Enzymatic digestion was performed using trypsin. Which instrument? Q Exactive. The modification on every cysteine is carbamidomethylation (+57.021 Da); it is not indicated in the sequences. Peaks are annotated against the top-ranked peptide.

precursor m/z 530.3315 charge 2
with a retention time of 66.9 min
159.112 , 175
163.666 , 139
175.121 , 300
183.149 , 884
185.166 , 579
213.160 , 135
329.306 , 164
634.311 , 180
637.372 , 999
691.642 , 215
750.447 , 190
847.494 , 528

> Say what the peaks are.
175.12 y(1)+, 185.17 a(2)+, 213.16 b(2)+, 637.37 y(5)+, 750.45 y(6)+, 847.49 y(7)+

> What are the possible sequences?
  LVPITTFLR (confidence 99%)

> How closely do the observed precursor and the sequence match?
The calculated value is m/z 530.3317, and the resulting error is -0.3 ppm.

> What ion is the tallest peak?
The signal at m/z 637.372 corresponds to y(5)+, namely the last 5 residues (TTFLR), charge 1+.

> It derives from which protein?
DUF5593 domain-containing protein (A4S10_03817, A0A045KE21), residues 27 to 35; number of other genes with the same peptide: 3.